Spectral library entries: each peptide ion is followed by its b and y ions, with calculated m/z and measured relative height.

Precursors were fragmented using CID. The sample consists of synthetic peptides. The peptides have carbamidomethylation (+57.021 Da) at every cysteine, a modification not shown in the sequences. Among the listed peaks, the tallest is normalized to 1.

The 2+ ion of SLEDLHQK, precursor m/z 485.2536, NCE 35
```text
147.11:0.026 [y1]
201.12:0.322 [b2]
263.16:0.015 [y4 2+]
275.17:0.108 [y2]
320.67:0.012 [y5 2+]
330.17:0.059 [b3]
348.17:0.005 [b6 2+]
385.20:0.231 [y6 2+]
412.20:0.255 [b7 2+]
412.23:0.255 [y3]
441.74:0.220 [y7 2+]
445.19:0.116 [b4]
525.31:0.186 [y4]
558.28:0.048 [b5]
640.34:0.482 [y5]
695.34:0.262 [b6]
769.38:1.000 [y6]
823.39:0.133 [b7]
882.47:0.004 [y7]
```

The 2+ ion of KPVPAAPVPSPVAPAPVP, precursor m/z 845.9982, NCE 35
```text
312.19:0.044 [y3]
325.22:0.013 [b3]
383.23:0.006 [y4]
422.28:0.001 [b4]
429.27:0.001 [b9 2+]
480.28:0.111 [y5]
493.31:0.019 [b5]
521.31:0.017 [b11 2+]
551.32:0.052 [y6]
564.35:0.041 [b6]
570.84:0.002 [b12 2+]
606.36:0.011 [b13 2+]
650.39:0.005 [y7]
654.89:0.023 [b14 2+]
661.40:0.005 [b7]
690.41:0.100 [b15 2+]
738.93:0.054 [b16 2+]
747.44:0.024 [y8]
760.47:0.103 [b8]
788.47:1.000 [b17 2+]
834.47:0.004 [y9]
857.52:0.009 [b9]
931.52:0.047 [y10]
944.56:0.039 [b10]
1030.59:0.001 [y11]
1041.61:0.004 [b11]
1127.65:0.025 [y12]
1140.68:0.133 [b12]
1198.68:0.007 [y13]
1211.71:0.409 [b13]
1308.77:0.007 [b14]
1366.77:0.011 [y15]
1379.80:0.186 [b15]
1465.84:0.004 [y16]
1476.86:0.001 [b16]
1575.93:0.002 [b17]
```

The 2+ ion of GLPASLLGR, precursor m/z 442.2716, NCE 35
```text
171.11:0.014 [b2]
175.12:0.002 [y1]
229.66:0.001 [y4 2+]
232.14:0.021 [y2]
268.17:0.003 [b3]
273.17:0.001 [y5 2+]
339.20:0.010 [b4]
345.22:0.018 [y3]
357.22:1.000 [y7 2+]
426.23:0.011 [b5]
458.31:0.012 [y4]
539.32:0.014 [b6]
545.34:0.022 [y5]
616.38:0.009 [y6]
652.40:0.024 [b7]
709.42:0.002 [b8]
713.43:0.074 [y7]
```

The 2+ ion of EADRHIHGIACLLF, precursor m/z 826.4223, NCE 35
```text
279.17:0.003 [y2]
316.11:0.005 [b3]
392.25:0.010 [y3]
430.21:0.022 [b7 2+]
472.22:0.023 [b4]
515.26:0.125 [b9 2+]
522.29:0.007 [y9 2+]
550.78:0.065 [b10 2+]
552.29:0.036 [y4]
609.27:0.034 [b5]
623.32:0.066 [y5]
630.80:0.302 [b11 2+]
668.87:0.077 [y11 2+]
687.34:0.714 [b12 2+]
722.36:0.247 [b6]
726.38:0.045 [y12 2+]
743.88:1.000 [b13 2+]
761.90:0.055 [y13 2+]
793.43:0.101 [y7]
859.42:0.289 [b7]
916.44:0.047 [b8]
930.49:0.205 [y8]
1029.52:0.263 [b9]
1043.57:0.034 [y9]
1100.56:0.103 [b10]
1180.63:0.029 [y10]
1260.59:0.004 [b11]
1336.73:0.005 [y11]
1373.67:0.009 [b12]
1451.76:0.001 [y12]
1486.76:0.001 [b13]
```

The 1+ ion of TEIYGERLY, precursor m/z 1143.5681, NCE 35
```text
344.18:0.010 [b3]
451.27:0.151 [y3]
507.24:0.018 [b4]
564.27:0.006 [b5]
580.31:0.025 [y4]
637.33:0.041 [y5]
693.31:0.023 [b6]
800.39:0.053 [y6]
849.41:0.490 [b7]
913.48:1.000 [y7]
962.49:0.167 [b8]
1042.52:0.032 [y8]
```

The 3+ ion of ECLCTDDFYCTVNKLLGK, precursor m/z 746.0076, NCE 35
```text
290.08:0.013 [b2]
317.22:0.003 [y3]
336.72:0.001 [y6 2+]
386.26:0.031 [y7 2+]
403.16:0.016 [b3]
430.30:0.003 [y4]
436.78:0.004 [y8 2+]
516.80:0.026 [y9 2+]
558.40:0.003 [y5]
563.20:0.003 [b4]
598.33:0.021 [y10 2+]
664.24:0.002 [b5]
671.86:0.015 [y11 2+]
672.44:0.020 [y6]
729.38:0.056 [y12 2+]
771.51:0.001 [y7]
786.89:0.293 [y13 2+]
837.41:0.842 [y14 2+]
872.56:0.010 [y8]
903.86:0.002 [b14 2+]
917.43:1.000 [y15 2+]
960.40:0.002 [b15 2+]
973.97:0.448 [y16 2+]
1016.94:0.001 [b16 2+]
1032.59:0.003 [y9]
1041.37:0.001 [b8]
1045.46:0.003 [b17 2+]
1053.99:0.002 [y17 2+]
1204.43:0.001 [b9]
1342.72:0.002 [y11]
1457.75:0.001 [y12]
1465.51:0.001 [b11]
1678.62:0.001 [b13]
```

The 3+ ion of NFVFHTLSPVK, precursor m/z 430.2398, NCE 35
```text
147.11:0.006 [y1]
172.12:0.004 [y3 2+]
246.18:0.007 [y2]
262.12:0.145 [b2]
272.18:0.003 [y5 2+]
322.70:0.003 [y6 2+]
323.16:0.004 [b5 2+]
343.23:0.020 [y3]
361.19:0.063 [b3]
373.68:0.006 [b6 2+]
391.23:0.032 [y7 2+]
464.77:0.277 [y8 2+]
508.26:0.002 [b4]
514.30:1.000 [y9 2+]
522.27:0.097 [b9 2+]
543.35:0.007 [y5]
571.80:0.004 [b10 2+]
587.83:0.106 [y10 2+]
644.40:0.017 [y6]
645.31:0.015 [b5]
746.36:0.003 [b6]
781.46:0.004 [y7]
928.53:0.002 [y8]
946.48:0.002 [b8]
```

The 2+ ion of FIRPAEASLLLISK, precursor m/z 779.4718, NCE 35
```text
234.14:0.125 [y2]
261.16:0.018 [b2]
347.23:0.177 [y3]
387.26:0.021 [y7 2+]
393.22:0.006 [b7 2+]
417.26:0.207 [b3]
422.78:0.002 [y8 2+]
436.73:0.031 [b8 2+]
460.31:0.152 [y4]
487.30:0.031 [y9 2+]
493.28:0.318 [b9 2+]
514.31:0.024 [b4]
549.82:0.889 [b10 2+]
571.34:0.023 [y11 2+]
573.40:0.077 [y5]
585.35:0.049 [b5]
606.36:0.534 [b11 2+]
649.40:0.086 [y12 2+]
662.90:0.067 [b12 2+]
686.48:0.079 [y6]
705.94:0.028 [y13 2+]
706.42:0.164 [b13 2+]
714.39:0.240 [b6]
773.51:0.037 [y7]
785.43:0.058 [b7]
844.55:0.127 [y8]
872.46:0.156 [b8]
973.59:0.021 [y9]
985.55:0.477 [b9]
1044.63:0.014 [y10]
1098.63:0.796 [b10]
1141.68:0.304 [y11]
1211.71:1.000 [b11]
1297.78:0.052 [y12]
1324.80:0.911 [b12]
1410.87:0.005 [y13]
1411.83:0.242 [b13]
```

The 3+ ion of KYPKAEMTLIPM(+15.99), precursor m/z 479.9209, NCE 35
```text
166.05:0.016 [y1]
195.11:0.001 [b3 2+]
259.16:0.001 [b4 2+]
263.11:0.319 [y2]
292.17:0.016 [b2]
359.20:0.001 [b6 2+]
376.19:0.003 [y3]
389.22:0.003 [b3]
489.27:0.001 [y4]
517.31:0.003 [b4]
531.79:0.016 [b9 2+]
573.80:0.001 [y10 2+]
588.35:1.000 [b5]
590.32:0.008 [y5]
636.85:0.025 [b11 2+]
655.33:0.004 [y11 2+]
717.39:0.003 [b6]
721.36:0.001 [y6]
848.43:0.001 [b7]
850.40:0.001 [y7]
921.44:0.001 [y8]
949.48:0.001 [b8]
1049.54:0.001 [y9]
1062.57:0.002 [b9]
1146.59:0.001 [y10]
1175.65:0.001 [b10]
```

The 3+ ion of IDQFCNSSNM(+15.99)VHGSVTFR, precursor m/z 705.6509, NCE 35
```text
212.12:0.001 [y3 2+]
229.12:0.034 [b2]
305.17:0.003 [y5 2+]
322.19:0.007 [y2]
357.18:0.144 [b3]
402.21:0.055 [y7 2+]
423.24:0.027 [y3]
451.75:0.025 [y8 2+]
504.25:0.107 [b4]
522.30:0.014 [y4]
525.26:0.049 [y9 2+]
582.28:0.131 [y10 2+]
609.34:0.023 [y5]
625.80:0.302 [y11 2+]
664.28:0.096 [b5]
666.36:0.088 [y6]
669.32:0.384 [y12 2+]
726.34:0.474 [y13 2+]
753.81:0.004 [b13 2+]
778.32:0.044 [b6]
803.42:0.060 [y7]
806.35:1.000 [y14 2+]
846.86:0.003 [b15 2+]
865.35:0.029 [b7]
879.89:0.849 [y15 2+]
897.38:0.004 [b16 2+]
902.48:0.012 [y8]
943.92:0.150 [y16 2+]
952.38:0.014 [b8]
970.92:0.010 [b17 2+]
1001.43:0.166 [y17 2+]
1049.52:0.008 [y9]
1066.43:0.008 [b9]
1163.56:0.002 [y10]
1213.46:0.011 [b10]
1250.59:0.001 [y11]
1312.53:0.005 [b11]
1337.63:0.003 [y12]
1611.70:0.001 [y14]
```